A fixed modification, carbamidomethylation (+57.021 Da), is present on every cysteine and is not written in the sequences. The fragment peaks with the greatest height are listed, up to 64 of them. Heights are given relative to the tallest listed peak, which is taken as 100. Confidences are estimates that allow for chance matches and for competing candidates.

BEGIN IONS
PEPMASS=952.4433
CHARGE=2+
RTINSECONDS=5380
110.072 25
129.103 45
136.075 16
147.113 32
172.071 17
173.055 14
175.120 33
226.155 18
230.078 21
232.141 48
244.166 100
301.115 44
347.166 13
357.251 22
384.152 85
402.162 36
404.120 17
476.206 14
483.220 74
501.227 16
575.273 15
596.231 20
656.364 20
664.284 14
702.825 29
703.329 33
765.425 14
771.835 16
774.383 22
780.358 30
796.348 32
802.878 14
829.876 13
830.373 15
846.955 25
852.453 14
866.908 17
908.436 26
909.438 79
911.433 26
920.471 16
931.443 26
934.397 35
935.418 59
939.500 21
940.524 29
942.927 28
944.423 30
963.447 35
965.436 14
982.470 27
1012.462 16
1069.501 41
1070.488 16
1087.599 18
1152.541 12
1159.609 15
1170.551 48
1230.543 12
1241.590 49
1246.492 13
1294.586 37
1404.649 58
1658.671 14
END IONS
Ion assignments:
y1+ +R: 175.12
y2+ +G: 232.14
y3+ +D: 347.17
y4+ +E: 476.21
y5+ +V: 575.27
y6+ +Q: 703.33
y7+ +A: 774.38
y8+ +H: 911.43
y9+ +T: 1012.46
y10+ +G: 1069.50
y11+ +T: 1170.55
y12+ +A: 1241.59
y13+ +Y: 1404.65
y13++: 702.83
y15++ +TV: 802.88
y17++ +GA: 866.91
y11-H2O+: 1152.54
y16-NH3++: 829.88
imm H: 110.07
imm Y: 136.08
y16-NH3++ iso1: 830.37
Match: [Acetyl]-EGATVYATGTHAQVEDGR
Match confidence: almost certain
Alternatives: none
Modifications: acetylation on the N-terminus; Chemical formula: C79H122N24O31; Explained intensity: 30%; Bonds covered: 15 of 17; Species: Homo sapiens

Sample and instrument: Sample source (organism): Homo sapiens. Experimental condition: material: cell line; strain: SNU119. Digested with trypsin. Peptide fragmentation: HCD.